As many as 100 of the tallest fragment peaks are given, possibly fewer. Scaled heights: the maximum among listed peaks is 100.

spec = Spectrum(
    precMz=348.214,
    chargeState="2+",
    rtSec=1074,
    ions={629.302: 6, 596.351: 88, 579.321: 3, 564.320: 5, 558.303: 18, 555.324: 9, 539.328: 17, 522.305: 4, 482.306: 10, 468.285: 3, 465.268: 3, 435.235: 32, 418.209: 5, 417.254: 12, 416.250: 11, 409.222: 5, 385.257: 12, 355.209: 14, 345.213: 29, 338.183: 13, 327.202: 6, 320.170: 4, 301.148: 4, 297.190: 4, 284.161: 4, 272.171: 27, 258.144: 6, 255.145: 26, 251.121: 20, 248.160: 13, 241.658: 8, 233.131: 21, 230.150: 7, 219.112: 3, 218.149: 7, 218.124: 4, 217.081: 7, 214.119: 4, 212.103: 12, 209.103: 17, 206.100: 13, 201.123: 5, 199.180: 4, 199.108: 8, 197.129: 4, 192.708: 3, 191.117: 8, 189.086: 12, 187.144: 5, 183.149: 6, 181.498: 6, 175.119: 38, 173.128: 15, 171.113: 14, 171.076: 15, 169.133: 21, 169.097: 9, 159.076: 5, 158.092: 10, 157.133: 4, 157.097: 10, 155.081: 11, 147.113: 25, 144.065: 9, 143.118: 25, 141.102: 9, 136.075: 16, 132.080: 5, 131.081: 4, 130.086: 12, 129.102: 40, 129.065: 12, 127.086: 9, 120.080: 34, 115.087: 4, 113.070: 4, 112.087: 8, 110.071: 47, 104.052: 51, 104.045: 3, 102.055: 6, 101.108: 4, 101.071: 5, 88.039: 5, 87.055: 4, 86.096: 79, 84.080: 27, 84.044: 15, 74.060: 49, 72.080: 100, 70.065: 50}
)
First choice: VGGPLPR (99%)
Chemical formula: C31H54N10O8; Calculated mass: 694.4126 Da; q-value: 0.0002; Protein: DEAD box protein 1 (TGME49_207430, S8FF75); Position in protein: 662-668; Order not fixed by the main ion series: none
Peaks accounted for:
175.119 → y1
272.171 → y2
385.257 → y3
482.306 → y4
241.658 → y4^2
539.328 → y5
596.351 → y6
157.097 → b2
214.119 → b3
158.092 → y1-NH3
255.145 → y2-NH3
522.305 → y5-NH3
579.321 → y6-NH3
129.102 → a2
212.103 → internal-GGP
70.065 → imm. P
72.080 → imm. V
86.096 → imm. L/I
112.087 → imm. R-NH3

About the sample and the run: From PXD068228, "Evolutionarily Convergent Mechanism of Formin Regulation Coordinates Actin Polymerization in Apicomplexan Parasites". The analysed material came from Toxoplasma gondii ME49. Conditions of this sample: strain: ME49; extract: in-gel tryptic digest. Digestion protease: trypsin. The spectra were recorded on Orbitrap Eclipse.